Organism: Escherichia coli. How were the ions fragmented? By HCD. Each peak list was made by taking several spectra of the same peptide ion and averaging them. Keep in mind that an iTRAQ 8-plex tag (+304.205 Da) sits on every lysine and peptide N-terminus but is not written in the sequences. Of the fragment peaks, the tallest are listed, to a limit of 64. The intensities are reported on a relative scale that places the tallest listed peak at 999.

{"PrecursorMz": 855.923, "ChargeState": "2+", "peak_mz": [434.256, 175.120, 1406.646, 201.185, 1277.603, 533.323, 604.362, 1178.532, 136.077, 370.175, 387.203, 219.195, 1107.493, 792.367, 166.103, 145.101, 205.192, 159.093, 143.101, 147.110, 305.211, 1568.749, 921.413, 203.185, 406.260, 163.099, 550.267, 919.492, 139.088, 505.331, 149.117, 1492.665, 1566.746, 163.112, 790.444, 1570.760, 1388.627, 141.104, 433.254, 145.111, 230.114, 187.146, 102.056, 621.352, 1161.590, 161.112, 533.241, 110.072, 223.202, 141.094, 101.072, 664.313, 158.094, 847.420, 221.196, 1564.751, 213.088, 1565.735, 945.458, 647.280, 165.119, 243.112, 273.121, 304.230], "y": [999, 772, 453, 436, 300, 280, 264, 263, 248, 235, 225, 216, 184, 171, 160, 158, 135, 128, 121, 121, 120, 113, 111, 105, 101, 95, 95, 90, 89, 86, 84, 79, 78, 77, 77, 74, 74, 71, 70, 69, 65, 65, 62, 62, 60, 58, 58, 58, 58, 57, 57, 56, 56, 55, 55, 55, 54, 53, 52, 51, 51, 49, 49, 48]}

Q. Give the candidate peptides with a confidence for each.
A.
#1 EVAWEQNYPDR	very strong

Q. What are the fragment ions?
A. b1 (434.256) | y1 (175.120) | y10 (1277.603) | b2 (533.323) | b3 (604.362) | y9 (1178.532) | imm. Y (136.077) | y3-NH3 (370.175) | y3 (387.203) | y8 (1107.493) | y6 (792.367) | imm. W (159.093) | intact tag (305.211) | y7 (921.413) | a1 (406.260) | y4 (550.267) | b5 (919.492) | a2 (505.331) | b4 (790.444) | imm. E (102.056) | b7 (1161.590) | y4-NH3 (533.241) | imm. Q (101.072) | y5 (664.313) | y1-NH3 (158.094) | prec-NH3^2 (847.420) | internal PD (213.088) | y5-NH3 (647.280) | internal QN (243.112) | y2-NH3 (273.121)

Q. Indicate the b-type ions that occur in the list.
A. b1, b2, b3, b4, b5 and b7.